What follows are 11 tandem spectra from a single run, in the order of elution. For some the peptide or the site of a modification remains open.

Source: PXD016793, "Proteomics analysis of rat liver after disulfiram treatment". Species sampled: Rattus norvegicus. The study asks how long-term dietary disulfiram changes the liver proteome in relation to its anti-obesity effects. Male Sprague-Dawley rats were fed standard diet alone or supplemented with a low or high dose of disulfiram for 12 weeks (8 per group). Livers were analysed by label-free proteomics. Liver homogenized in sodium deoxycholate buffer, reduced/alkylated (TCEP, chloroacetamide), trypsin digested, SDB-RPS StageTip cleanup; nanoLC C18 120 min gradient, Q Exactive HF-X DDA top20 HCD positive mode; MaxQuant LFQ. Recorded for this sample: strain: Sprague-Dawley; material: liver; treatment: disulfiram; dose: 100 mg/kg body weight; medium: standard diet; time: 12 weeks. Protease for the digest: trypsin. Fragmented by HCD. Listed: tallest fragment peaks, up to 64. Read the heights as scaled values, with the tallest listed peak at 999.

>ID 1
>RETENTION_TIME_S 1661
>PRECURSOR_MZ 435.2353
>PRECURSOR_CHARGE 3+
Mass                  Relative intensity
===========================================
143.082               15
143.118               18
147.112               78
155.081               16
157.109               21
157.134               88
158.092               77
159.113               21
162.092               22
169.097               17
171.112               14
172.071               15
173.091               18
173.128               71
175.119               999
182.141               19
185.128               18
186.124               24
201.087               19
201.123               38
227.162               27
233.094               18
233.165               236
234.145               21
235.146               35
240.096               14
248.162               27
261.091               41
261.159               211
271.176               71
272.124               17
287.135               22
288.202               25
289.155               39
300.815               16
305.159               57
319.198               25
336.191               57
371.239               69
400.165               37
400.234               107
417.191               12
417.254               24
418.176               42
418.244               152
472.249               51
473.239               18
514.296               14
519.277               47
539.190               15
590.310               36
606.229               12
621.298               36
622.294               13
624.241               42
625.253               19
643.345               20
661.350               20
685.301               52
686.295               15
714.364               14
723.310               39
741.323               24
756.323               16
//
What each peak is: 147.112 (y1+) | 519.277 (y5+) | 590.310 (y6+) | 248.162 (y2+) | 319.198 (y3+) | 661.350 (y7+) | 643.345 (b6+) | 143.118 (a2+) | 171.112 (b2+) | 514.296 (b5+) | 714.364 (b7+)
Possible peptides:
- AVK(+57.02)SAEAAAEATK (very weak, 30%)
- (+57.02)-AVKSAEAAAEATK (very weak, 5%)
- other (moderate, 65%)

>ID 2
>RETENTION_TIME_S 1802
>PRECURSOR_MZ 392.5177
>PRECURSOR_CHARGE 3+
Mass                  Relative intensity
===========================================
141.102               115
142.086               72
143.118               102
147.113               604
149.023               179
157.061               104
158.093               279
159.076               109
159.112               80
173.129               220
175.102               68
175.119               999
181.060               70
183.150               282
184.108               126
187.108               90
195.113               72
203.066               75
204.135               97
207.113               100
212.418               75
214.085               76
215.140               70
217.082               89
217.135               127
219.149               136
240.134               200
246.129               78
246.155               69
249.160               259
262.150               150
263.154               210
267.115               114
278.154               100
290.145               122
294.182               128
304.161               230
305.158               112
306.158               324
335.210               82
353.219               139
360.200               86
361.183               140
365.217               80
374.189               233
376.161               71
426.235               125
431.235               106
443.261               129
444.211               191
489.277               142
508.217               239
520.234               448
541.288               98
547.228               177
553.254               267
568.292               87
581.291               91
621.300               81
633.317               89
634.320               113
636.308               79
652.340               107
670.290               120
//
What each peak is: 175.119 (y1+) | 158.093 (y1-NH3+) | 159.076 (b2+) | 431.235 (y4+) | 278.154 (a3+) | 568.292 (y5+) | 360.200 (y3+)
Possible peptides:
- SAFDADHAGQR isolated at M+1 (moderate, 75%)
- other (very weak, 25%)

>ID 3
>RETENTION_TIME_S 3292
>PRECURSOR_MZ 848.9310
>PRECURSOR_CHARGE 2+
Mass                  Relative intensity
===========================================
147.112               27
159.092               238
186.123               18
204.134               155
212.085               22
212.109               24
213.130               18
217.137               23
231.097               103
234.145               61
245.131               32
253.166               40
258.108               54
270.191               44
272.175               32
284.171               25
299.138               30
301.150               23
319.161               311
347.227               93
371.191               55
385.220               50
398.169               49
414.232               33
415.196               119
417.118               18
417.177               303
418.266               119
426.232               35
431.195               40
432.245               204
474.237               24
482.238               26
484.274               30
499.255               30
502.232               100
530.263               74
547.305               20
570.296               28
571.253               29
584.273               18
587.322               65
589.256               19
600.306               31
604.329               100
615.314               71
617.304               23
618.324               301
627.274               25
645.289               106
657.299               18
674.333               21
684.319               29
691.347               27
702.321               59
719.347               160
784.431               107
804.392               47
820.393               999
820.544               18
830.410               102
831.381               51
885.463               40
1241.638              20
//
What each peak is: 885.463 (y8+) | 299.138 (a2+) | 147.112 (y1+) | 284.171 (y2+) | 1241.638 (y11+) | 584.273 (b4+)
Possible peptides:
- YYKENLGQGIM(+15.99)VHK isolated at M+1 (weak, 60%)
- other (weak, 40%)

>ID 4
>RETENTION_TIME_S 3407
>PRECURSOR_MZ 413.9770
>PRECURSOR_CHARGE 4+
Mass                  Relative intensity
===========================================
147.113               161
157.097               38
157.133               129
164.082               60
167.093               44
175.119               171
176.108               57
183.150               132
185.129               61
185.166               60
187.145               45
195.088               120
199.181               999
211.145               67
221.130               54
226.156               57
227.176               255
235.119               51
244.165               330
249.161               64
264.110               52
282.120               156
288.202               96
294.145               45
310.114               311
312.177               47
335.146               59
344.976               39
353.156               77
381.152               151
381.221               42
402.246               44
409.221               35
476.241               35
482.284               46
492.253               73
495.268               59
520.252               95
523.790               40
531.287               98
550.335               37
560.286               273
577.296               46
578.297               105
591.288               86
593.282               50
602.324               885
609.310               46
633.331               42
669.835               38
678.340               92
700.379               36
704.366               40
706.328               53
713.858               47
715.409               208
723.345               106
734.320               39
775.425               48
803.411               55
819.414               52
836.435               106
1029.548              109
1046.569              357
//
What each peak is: 199.181 (a2+) | 1046.569 (y9+) | 244.165 (y2+) | 310.114 (N(+0.98)GH internal) | 227.176 (b2+) | 147.113 (y1+) | 381.152 (AN(+0.98)GH internal) | 1029.548 (y9-NH3+) | 836.435 (y7+) | 723.345 (y6+) | 678.340 (y12++) | 495.268 (y4+) | 226.156 (y2-H2O+) | 706.328 (y6-NH3+) | 819.414 (y7-NH3+) | 713.858 (y13++) | 609.310 (y5+) | 381.221 (y3+) | 704.366 (b7+) | 523.790 (y9++) | 669.835 (y12-NH3++) | 476.241 (y13+++)
Possible peptides:
- LLAN(+0.98)GHPILNNNHPK (strong, 95%)
Elemental formula: C73H117N23O21
Intensity explained: 46%
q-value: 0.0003
From protein: Ceramide synthase 2 (Cers2, G3V8V4)

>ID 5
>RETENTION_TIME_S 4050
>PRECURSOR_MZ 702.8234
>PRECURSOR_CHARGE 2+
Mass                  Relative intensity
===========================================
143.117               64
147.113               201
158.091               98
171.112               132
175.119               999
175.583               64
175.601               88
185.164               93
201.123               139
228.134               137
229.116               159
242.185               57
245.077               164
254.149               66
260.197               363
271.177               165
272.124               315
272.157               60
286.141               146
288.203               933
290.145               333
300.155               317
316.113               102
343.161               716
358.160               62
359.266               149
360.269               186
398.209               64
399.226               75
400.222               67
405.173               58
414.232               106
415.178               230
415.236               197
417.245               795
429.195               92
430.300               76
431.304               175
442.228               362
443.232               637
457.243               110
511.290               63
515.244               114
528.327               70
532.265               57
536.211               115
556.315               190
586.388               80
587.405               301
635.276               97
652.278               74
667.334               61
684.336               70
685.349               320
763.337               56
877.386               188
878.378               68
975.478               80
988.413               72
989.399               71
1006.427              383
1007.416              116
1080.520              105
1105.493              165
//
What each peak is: 175.119 (y1+) | 343.161 (VEN internal) | 1006.427 (y8+) | 290.145 (y2+) | 300.155 (b3+) | 877.386 (y7+) | 1105.493 (y9+) | 536.211 (y4+) | 158.091 (y1-NH3+) | 635.276 (y5+) | 399.226 (b4+) | 988.413 (y8-H2O+) | 989.399 (y8-NH3+) | 272.157 (a3+) | 405.173 (y3+) | 763.337 (y6+)
Possible peptides:
- ADIVENQVMDN(+0.98)R (very strong, 99%)
Elemental formula: C56H93N17O23S
Intensity explained: 31%
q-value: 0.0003

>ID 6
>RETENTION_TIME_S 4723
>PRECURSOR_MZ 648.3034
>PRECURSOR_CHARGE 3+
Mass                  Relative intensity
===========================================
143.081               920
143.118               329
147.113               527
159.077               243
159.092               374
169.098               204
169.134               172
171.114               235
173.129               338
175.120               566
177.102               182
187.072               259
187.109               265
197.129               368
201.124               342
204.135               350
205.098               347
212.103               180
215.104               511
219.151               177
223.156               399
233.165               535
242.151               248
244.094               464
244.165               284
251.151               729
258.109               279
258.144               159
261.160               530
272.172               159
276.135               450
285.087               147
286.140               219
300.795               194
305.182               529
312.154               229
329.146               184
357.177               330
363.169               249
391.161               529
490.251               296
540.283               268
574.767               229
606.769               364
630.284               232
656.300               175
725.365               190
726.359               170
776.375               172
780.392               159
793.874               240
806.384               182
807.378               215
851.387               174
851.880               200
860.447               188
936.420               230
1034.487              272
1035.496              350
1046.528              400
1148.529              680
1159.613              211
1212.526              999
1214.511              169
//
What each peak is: 1212.526 (y11+) | 143.081 (b2+) | 1148.529 (y11-CH4SO+) | 305.182 (y3+) | 391.161 (DAGF internal) | 147.113 (y1+) | 244.094 (DAG internal) | 276.135 (AGF internal) | 606.769 (y11++) | 204.135 (y2+) | 357.177 (b4+) | 187.109 (y2-NH3+) | 242.151 (b3+) | 793.874 (y15++) | 936.420 (y18++) | 574.767 (y11-CH4SO++) | 286.140 (AVD internal) | 656.300 (y12++) | 851.387 (y16++)
Possible peptides:
- AAVDAGFVPNDM(+15.99)QVGQTGK plus a sodium ion in place of a proton (+21.982 Da), site not determined (strong, 90%)
From protein: Electron transfer flavoprotein subunit alpha, mitochondrial (Etfa, P13803)

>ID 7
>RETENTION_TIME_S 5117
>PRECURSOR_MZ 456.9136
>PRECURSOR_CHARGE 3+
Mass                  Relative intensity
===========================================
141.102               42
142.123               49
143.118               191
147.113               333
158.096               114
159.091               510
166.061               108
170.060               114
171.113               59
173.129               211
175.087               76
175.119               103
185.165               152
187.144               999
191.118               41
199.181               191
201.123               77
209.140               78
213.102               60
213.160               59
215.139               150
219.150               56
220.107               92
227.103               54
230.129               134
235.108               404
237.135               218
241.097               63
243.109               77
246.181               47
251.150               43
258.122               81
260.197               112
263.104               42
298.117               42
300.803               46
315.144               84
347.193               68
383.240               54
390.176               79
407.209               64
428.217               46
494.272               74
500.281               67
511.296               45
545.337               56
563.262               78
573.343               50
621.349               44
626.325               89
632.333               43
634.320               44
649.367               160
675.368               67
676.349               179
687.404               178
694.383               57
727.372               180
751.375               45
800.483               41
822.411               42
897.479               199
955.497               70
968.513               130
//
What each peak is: 187.144 (a2+) | 159.091 (imm(W)) | 147.113 (y1+) | 897.479 (y8+) | 727.372 (y6+) | 215.139 (b2+) | 968.513 (y9+) | 626.325 (y5+) | 315.144 (WAG internal) | 494.272 (y4-NH3+) | 383.240 (y3+) | 246.181 (y2+) | 511.296 (y4+)
Possible peptides:
- TLWAGLTDQHVK (very strong, 99%)
Elemental formula: C62H97N17O18
Intensity explained: 38%
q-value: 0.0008
From protein: 3-ketoacyl-CoA thiolase, mitochondrial (Acaa2, P13437)

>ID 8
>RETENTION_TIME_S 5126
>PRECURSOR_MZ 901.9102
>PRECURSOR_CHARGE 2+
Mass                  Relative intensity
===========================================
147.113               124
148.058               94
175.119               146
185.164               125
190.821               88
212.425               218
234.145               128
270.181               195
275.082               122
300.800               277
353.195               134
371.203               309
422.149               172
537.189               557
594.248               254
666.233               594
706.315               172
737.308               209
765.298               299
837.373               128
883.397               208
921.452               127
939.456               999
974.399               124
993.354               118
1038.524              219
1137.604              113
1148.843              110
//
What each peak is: 939.456 (y8+) | 666.233 (b6+) | 537.189 (b5+) | 371.203 (y3+) | 765.298 (b7+) | 1038.524 (y9+) | 737.308 (a7+) | 270.181 (b3+) | 706.315 (PEDQVH internal) | 353.195 (y3-H2O+) | 234.145 (y2+) | 921.452 (y8-H2O+) | 147.113 (y1+) | 1137.604 (y10+)
Possible peptides:
- VGLVDEVVPEDQVHSK and an iron(III) ion in place of three protons (+52.911 Da), position not fixed by the fragments (strong, 90%)
From protein: Enoyl-CoA delta isomerase 1, mitochondrial (Eci1, P23965)

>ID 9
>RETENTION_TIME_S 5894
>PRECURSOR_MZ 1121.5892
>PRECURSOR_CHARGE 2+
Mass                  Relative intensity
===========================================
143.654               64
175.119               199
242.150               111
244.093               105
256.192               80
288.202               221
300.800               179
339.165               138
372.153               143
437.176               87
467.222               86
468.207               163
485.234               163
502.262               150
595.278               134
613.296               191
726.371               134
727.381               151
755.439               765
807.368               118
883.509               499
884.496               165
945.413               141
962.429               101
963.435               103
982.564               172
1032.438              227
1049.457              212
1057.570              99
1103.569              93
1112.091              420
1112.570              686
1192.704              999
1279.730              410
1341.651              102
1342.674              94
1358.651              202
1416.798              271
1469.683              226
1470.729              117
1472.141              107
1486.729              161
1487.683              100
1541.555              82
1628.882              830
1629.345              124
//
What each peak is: 1192.704 (y11+) | 1628.882 (y15+) | 755.439 (y7+) | 1112.570 (prec-NH3++) | 883.509 (y8+) | 1112.091 (prec-H2O++) | 1279.730 (y12+) | 1416.798 (y13+) | 1032.438 (b9-NH3+) | 1469.683 (b13-NH3+) | 288.202 (y2+) | 1049.457 (b9+) | 1358.651 (b12+) | 175.119 (y1+) | 613.296 (b5+) | 982.564 (y9+) | 485.234 (b4+) | 468.207 (b4-NH3+) | 1486.729 (b13+) | 372.153 (NEQ internal) | 945.413 (b8-NH3+) | 339.165 (b3-NH3+) | 595.278 (b5-H2O+) | 807.368 (b7-H2O+) | 242.150 (b2+) | 244.093 (NE internal) | 963.435 (b8+ iso1) | 1341.651 (b12-NH3+) | 962.429 (b8+) | 437.176 (PDHS internal) | 467.222 (b4-H2O+)
Possible peptides:
- QLNEQPDHSPLVQPGLAELR isolated at M+1 (very strong, 99%)
Elemental formula: C97H157N29O32
Intensity explained: 83%
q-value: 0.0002
From protein: Alpha-tocopherol transfer protein (Ttpa, P41034)

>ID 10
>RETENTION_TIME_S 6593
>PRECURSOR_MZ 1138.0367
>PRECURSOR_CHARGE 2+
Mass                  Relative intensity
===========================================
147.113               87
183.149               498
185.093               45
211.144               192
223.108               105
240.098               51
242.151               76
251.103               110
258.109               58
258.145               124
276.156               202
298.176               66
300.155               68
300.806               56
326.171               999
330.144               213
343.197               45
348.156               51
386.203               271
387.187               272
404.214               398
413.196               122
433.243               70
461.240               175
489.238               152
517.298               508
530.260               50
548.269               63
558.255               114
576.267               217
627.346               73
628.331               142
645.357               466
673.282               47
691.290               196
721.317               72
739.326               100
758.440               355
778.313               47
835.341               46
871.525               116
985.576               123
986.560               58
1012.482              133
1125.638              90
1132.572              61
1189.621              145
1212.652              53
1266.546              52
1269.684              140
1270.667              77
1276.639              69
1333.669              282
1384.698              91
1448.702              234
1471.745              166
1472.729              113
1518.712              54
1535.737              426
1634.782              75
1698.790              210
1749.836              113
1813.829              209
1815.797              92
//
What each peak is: 326.171 (PID internal) | 517.298 (y4+) | 183.149 (PI-CO internal) | 645.357 (y5+) | 1535.737 (y14+) | 404.214 (y3+) | 758.440 (y6+) | 1333.669 (y12+) | 387.187 (y3-NH3+) | 386.203 (y3-H2O+) | 1448.702 (y13+) | 576.267 (b5+) | 330.144 (b3-H2O+) | 1698.790 (y15+) | 1813.829 (y16+) | 276.156 (y2+) | 691.290 (PIDYSD internal) | 211.144 (PI internal) | 461.240 (b4+) | 1471.745 (y14-CH4SO+) | 489.238 (PIDY internal) | 1189.621 (y10+) | 628.331 (y5-NH3+) | 1269.684 (y12-CH4SO+) | 1012.482 (y18++) | 258.145 (y2-H2O+) | 985.576 (y8+) | 871.525 (y7+) | 558.255 (b5-H2O+) | 1749.836 (y16-CH4SO+) | 251.103 (b2+) | 223.108 (a2+) | 739.326 (b6+) | 1384.698 (y13-CH4SO+) | 147.113 (y1+) | 242.151 (LQ internal) | 627.346 (y5-H2O+) | 721.317 (b6-H2O+) | 433.243 (a4+) | 298.176 (SPI internal) | 548.269 (a5+) | 258.109 (QE internal) | 1518.712 (y14-NH3+) | 1212.652 (y11-CH4SO+) | 348.156 (b3+) | 240.098 (QE-H2O internal) | 185.093 (SP internal)
Possible peptides:
- YSPIDYSDGSGM(+15.99)NLLQIQEK isolated at M+1 (very strong, 99%)
Elemental formula: C98H152N24O36S
Intensity explained: 89%
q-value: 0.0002
From protein: Xylulose kinase (Xylb, Q3MIF4)

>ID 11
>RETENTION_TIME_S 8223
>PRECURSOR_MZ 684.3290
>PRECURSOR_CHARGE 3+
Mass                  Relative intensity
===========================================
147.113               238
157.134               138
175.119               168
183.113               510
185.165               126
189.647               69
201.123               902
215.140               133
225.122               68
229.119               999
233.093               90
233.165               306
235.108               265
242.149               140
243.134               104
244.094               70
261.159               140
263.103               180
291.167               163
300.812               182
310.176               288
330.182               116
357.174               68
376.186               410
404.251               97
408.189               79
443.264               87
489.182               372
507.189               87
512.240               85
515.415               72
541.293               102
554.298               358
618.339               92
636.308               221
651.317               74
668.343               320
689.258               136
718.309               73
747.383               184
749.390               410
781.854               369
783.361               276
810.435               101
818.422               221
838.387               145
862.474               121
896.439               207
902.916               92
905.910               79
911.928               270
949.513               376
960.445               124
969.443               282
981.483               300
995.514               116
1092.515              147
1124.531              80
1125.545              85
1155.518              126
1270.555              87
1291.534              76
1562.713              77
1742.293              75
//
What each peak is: 229.119 (b2+) | 201.123 (a2+) | 376.186 (b3+) | 781.854 (y13++) | 554.298 (y4+) | 668.343 (y5+) | 233.165 (FL-CO internal) | 310.176 (y2+) | 969.443 (y16++) | 783.361 (y6+) | 911.928 (y15++) | 235.108 (DF-CO internal) | 147.113 (y1+) | 896.439 (y7+) | 263.103 (DF internal) | 838.387 (y14++) | 261.159 (FL internal) | 1155.518 (b10+) | 960.445 (y16-H2O++) | 995.514 (y8+) | 902.916 (y15-H2O++) | 408.189 (PFY internal) | 1562.713 (y13+) | 1291.534 (y10+) | 651.317 (y5-NH3+)
Possible peptides:
- LDFLSALEEVIDNPFYK and a calcium ion in place of two protons (+37.947 Da), position not fixed by the fragments (strong, 90%)